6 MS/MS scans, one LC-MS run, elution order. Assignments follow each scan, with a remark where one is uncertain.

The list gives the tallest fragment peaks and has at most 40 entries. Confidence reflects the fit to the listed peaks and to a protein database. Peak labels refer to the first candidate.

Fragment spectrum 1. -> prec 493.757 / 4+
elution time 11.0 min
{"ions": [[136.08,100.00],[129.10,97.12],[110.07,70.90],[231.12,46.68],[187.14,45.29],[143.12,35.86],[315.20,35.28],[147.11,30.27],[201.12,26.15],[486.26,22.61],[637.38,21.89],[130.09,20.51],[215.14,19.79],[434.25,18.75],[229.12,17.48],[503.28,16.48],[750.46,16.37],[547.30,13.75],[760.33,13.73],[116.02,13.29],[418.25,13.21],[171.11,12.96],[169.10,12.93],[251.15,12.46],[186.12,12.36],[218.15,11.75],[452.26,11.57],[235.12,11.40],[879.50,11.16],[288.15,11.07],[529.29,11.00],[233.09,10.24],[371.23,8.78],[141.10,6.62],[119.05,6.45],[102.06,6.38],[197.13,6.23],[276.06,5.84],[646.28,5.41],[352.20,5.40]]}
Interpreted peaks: 147.11 y1 +K, 218.15 y2 +A, 315.20 y3 +P, 452.26 y4 +H, 637.38 y6 +GK, 750.46 y7 +L, 879.50 y8 +E, 371.23 b3 +KLE, 486.26 b4 +N[+0.9840], 760.33 b6 +C[+57.0215]N, 129.10 y1-H2O, 130.09 y1-NH3, 201.12 y2-NH3, 434.25 y4-H2O, 235.12 b4-NH3++, 141.10 internal-PA-CO, 143.12 internal-AV-CO, 169.10 internal-PA, 171.11 internal-AV, 186.12 internal-GK, 229.12 internal-VE, 276.06 internal-N[+0.9840]C[+57.0215], 102.06 Imm-E, 110.07 Imm-H, 136.08 Imm-Y
Peptide: KLEN[+0.9840]C[+57.0215]NYAVELGKHPAK [probable, 95%]
Bond coverage: 10 of 16
Species: Homo sapiens
Neutral mass: 1970.999 Da

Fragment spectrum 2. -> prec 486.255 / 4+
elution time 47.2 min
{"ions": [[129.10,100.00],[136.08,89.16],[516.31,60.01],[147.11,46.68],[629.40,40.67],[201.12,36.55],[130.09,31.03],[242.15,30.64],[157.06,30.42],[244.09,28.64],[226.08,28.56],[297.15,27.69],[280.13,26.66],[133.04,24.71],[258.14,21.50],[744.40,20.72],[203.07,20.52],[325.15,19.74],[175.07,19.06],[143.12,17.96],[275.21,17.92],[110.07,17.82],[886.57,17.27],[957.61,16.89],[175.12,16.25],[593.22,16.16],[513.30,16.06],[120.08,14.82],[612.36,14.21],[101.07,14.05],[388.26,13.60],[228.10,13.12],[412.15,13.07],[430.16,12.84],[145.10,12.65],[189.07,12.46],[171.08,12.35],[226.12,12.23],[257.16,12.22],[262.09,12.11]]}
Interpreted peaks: 147.11 y1 +K, 275.21 y2 +K, 886.57 y8, 957.61 y9 +A, 203.07 b2 +SD, 129.10 y1-H2O, 130.09 y1-NH3, 430.16 b5-H2O, 593.22 b6-H2O, 175.07 a2, 242.15 internal-AGI, 133.04 Imm-C(cam), 136.08 Imm-Y
Peptide: SDSGTYIC[+57.0215]TAGIDKVVKK [probable, 90%]
Bond coverage: 5 of 17
Species: Homo sapiens
Neutral mass: 1940.991 Da

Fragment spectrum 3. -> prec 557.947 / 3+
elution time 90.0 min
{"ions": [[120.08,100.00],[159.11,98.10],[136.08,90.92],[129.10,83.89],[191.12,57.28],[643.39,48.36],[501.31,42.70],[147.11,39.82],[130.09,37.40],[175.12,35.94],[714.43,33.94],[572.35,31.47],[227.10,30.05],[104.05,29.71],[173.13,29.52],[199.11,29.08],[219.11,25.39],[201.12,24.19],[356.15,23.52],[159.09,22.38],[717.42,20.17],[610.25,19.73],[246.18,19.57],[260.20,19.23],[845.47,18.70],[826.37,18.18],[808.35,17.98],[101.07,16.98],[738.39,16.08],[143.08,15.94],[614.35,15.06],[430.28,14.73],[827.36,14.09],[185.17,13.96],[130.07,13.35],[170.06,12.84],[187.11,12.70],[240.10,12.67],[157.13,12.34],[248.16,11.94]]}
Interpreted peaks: 175.12 y1 +R, 430.28 y4 +ALA, 501.31 y5 +A, 572.35 y6 +A, 643.39 y7 +A, 714.43 y8 +A, 845.47 y9 +M, 826.37 b8, 610.25 b6-NH3, 808.35 b8-H2O, 101.07 a1, 104.05 Imm-M
Peptide: QGPTNEAQMAAAAALAR picked at isotope +1 [probable, 90%]
Bond coverage: 7 of 16
Species: Homo sapiens
Neutral mass: 1670.819 Da (M+1 peak)

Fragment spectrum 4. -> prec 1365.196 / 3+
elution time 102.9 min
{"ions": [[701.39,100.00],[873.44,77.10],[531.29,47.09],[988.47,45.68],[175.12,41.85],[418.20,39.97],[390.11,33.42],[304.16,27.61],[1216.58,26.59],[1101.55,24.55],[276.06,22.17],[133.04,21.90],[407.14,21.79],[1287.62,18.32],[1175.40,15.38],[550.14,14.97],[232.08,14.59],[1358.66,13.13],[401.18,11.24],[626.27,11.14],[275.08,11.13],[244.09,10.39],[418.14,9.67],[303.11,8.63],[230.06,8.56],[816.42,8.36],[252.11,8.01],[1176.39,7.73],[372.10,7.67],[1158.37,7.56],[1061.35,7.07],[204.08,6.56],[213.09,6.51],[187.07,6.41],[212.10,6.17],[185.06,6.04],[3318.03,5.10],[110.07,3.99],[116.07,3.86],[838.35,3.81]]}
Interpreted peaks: 175.12 y1 +R, 304.16 y2 +E, 418.20 y3 +N, 531.29 y4 +L, 701.39 y6 +GI, 816.42 y7 +D, 873.44 y8 +G, 988.47 y9 +D, 1101.55 y10 +I, 1216.58 y11 +D, 1287.62 y12 +A, 1358.66 y13 +A, 276.06 b2 +C[+57.0215]D, 390.11 b3 +N, 550.14 b4 +C[+57.0215], 1061.35 b8, 1175.40 b9 +N, 401.18 y3-NH3, 372.10 b3-H2O, 1158.37 b9-NH3, 133.04 a1, 187.07 internal-AD, 204.08 internal-AC[+57.0215]-CO, 212.10 internal-NP, 213.09 internal-PD, 232.08 internal-AC[+57.0215], 244.09 internal-DQ, 252.11 internal-NH, 275.08 internal-NC[+57.0215], 303.11 internal-AC[+57.0215]A, 418.14 internal-DAC[+57.0215]A, 626.27 internal-PYNHN, 110.07 Imm-H
Peptide: C[+57.0215]DNC[+57.0215]PYNHNPDQADTDNN[+0.9840]GEGDAC[+57.0215]AADIDGDGILNER [favoured, 65%]; or C[+57.0215]DNC[+57.0215]PYNHNPDQADTDN[+0.9840]NGEGDAC[+57.0215]AADIDGDGILNER [outside chance, 15%]; or C[+57.0215]DNC[+57.0215]PYNHNPDQ[+0.9840]ADTDNNGEGDAC[+57.0215]AADIDGDGILNER [outside chance, 5%]
Species: Homo sapiens
Neutral mass: 4092.566 Da

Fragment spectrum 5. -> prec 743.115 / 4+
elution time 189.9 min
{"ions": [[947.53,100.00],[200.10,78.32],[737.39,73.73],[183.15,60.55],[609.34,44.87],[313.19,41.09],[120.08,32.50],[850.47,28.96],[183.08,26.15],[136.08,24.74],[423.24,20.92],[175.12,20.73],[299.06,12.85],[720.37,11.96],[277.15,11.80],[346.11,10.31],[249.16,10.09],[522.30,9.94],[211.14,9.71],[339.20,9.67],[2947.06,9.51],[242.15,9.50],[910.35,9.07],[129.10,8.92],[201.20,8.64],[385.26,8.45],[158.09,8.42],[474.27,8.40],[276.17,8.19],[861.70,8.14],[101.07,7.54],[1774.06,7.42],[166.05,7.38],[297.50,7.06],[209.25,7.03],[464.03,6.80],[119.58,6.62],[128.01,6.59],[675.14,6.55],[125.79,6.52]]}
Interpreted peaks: 175.12 y1 +R, 276.17 y2 +T, 423.24 y3 +F, 522.30 y4 +V, 609.34 y5 +S, 737.39 y6 +Q, 850.47 y7 +I, 947.53 y8 +P, 474.27 y8++, 200.10 b2 +AQ, 313.19 b3 +L, 158.09 y1-NH3, 720.37 y6-NH3, 183.08 b2-NH3, 183.15 internal-PI-CO, 211.14 internal-PI, 242.15 internal-QL, 249.16 internal-LY-CO, 277.15 internal-LY, 339.20 internal-PIQ, 101.07 Imm-Q, 120.08 Imm-F, 136.08 Imm-Y
Peptide: AQLYIDC[+57.0215]EKMENAELDVPIQSVFTR [probable, 90%]
Bond coverage: 10 of 24
Species: Homo sapiens
Neutral mass: 2968.431 Da

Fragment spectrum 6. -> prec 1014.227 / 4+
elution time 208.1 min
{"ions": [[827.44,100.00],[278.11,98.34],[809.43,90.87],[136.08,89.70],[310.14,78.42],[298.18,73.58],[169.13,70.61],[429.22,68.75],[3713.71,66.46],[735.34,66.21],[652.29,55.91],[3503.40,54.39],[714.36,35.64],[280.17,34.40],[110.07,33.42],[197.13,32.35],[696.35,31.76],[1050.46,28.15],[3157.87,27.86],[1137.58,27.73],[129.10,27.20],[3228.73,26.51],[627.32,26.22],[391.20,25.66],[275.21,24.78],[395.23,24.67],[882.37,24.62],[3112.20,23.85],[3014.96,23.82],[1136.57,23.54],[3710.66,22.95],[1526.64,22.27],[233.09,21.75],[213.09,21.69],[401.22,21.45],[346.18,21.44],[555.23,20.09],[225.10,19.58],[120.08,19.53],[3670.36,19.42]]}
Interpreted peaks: 275.21 y2 +KK, 735.34 y6, 1050.46 y9 +AED, 1526.64 y13, 278.11 b2 +YN, 391.20 b3 +I, 627.32 b5 +VH, 714.36 b6 +S, 827.44 b7 +L, 1136.57 b10 +PPD, 129.10 y1-H2O, 696.35 b6-H2O, 809.43 b7-H2O, 169.13 internal-PV-CO, 197.13 internal-PV, 213.09 internal-PD, 225.10 internal-HS, 233.09 internal-TM, 280.17 internal-SLP-H2O, 298.18 internal-SLP, 310.14 internal-PPD, 346.18 internal-TMI, 395.23 internal-SLPP, 429.22 internal-PVTM, 652.29 internal-PPDIND, 110.07 Imm-H, 120.08 Imm-F, 136.08 Imm-Y, 1137.58 b10 isotope
Peptide: YNIVHSLPPDINDTEPVTMIFMGYQQAEDSEEDKK [probable, 90%]
Bond coverage: 10 of 34
Species: Homo sapiens
Neutral mass: 4052.879 Da

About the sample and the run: Sample from Homo sapiens. Experimental condition: strain: HUVEC (primary human umbilical vein endothelial cells); material: endothelial cells; extract: cytoplasmic protein fraction; treatment: untreated control; method: Q Exactive, data-dependent acquisition, label-free. Digested with trypsin. The data were collected using HCD fragmentation.